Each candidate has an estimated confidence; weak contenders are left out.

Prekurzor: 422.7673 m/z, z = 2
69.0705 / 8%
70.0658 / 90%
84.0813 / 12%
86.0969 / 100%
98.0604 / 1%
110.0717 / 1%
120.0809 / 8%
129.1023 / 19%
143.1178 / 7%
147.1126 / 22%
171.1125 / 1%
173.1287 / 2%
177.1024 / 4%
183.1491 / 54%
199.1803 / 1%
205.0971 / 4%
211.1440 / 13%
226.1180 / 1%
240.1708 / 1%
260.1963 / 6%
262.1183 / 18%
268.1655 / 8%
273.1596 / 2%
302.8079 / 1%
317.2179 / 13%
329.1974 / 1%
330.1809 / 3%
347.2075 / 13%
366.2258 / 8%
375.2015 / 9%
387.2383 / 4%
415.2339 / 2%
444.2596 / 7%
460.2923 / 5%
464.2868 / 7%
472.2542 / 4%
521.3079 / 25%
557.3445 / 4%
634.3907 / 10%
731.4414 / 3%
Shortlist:
1. IPIGFGIK - 99%
Matched intensity: 89% | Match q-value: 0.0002 | Protein's organism: Saccharomyces cerevisiae | Peptide ends: one end was not made by the enzyme
Peak annotations: 70.0658 imm(P), 84.0813 imm(K-NH3), 86.0969 imm(L/I), 120.0809 imm(F), 129.1023 y1-H2O, 143.1178 int(IG-CO), 147.1126 y1, 171.1125 int(IG), 177.1024 int(GF-CO), 183.1491 a2, 205.0971 int(GF), 211.1440 b2, 260.1963 y2, 262.1183 int(GFG), 268.1655 int(PIG), 317.2179 y3, 366.2258 y7^2, 375.2015 int(IGFG), 415.2339 int(PIGF), 464.2868 y4, 472.2542 int(PIGFG), 521.3079 y5, 634.3907 y6, 731.4414 y7

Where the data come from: Derived from Saccharomyces cerevisiae. Experimental condition: medium: YPD. Digestion was done with trypsin. Data acquired on Q Exactive HF.